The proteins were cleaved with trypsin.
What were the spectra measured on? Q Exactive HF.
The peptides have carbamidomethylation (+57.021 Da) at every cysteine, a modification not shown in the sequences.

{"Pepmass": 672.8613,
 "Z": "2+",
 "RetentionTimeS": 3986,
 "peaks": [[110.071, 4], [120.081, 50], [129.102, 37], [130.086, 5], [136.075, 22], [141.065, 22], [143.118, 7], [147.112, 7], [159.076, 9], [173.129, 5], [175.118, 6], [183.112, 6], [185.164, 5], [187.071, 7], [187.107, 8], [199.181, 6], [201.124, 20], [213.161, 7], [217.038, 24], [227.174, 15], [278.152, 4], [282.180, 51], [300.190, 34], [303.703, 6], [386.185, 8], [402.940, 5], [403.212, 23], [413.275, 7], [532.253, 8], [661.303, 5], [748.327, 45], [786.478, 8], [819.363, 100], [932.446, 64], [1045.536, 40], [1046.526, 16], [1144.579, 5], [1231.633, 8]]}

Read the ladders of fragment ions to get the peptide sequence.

In neutral form, the 2+ precursor at m/z 672.8613 has a mass of 1343.708 Da.

y ladder from the C-terminus, baseline water + proton = 19.018:
y1 175.118: +156.100 = R
y3 403.212: +228.094 = a gap (could be D + L/I, or E + V, or M + P, or N + N, in either order)
y4 532.253: +129.041 = E
y6 748.327: +216.074 = a gap (could be D + T, or E + S, in either order)
y7 819.363: +71.036 = A
y8 932.446: +113.083 = L/I
y9 1045.536: +113.090 = L/I
y? 1231.633: +186.097 = a gap (could be W, or S + V, in either order)
Gap from the last y ion to MH+: 113.08 = L/I

The b series goes from the N-terminus, and its starting value is a proton (1.007):
b2 201.124: +200.117 = a gap (could be L/I + S, or T + V, in either order)
b3 300.190: +99.066 = V
b4 413.275: +113.085 = L/I

From b 201.124, y 1231.633 and the neutral mass: 87.03 = S

That gives LSVLLA{216.074}E{228.094}R; these steps do not settle the rest. I and L are not distinguished.

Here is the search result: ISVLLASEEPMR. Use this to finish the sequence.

- SE: calculated 216.075, observed 216.074
- PM: calculated 228.093, observed 228.094
Peptide mass: 1343.712 Da (calculated).

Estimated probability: 0.99
Annotation:
141.065,int(AS-18)
159.076,int(AS)
173.129,a(2)
175.118,y(1)
183.112,b(2)-18
185.164,int(VL-28)
187.107,int(SV)
199.181,int(LL-28)
201.124,b(2)
213.161,int(VL)
227.174,int(LL)
282.180,b(3)-18
300.190,b(3)
386.185,y(3)-17
403.212,y(3)
413.275,b(4)
532.253,y(4)
748.327,y(6)
819.363,y(7)
932.446,y(8)
1045.536,y(9)
1231.633,y(11)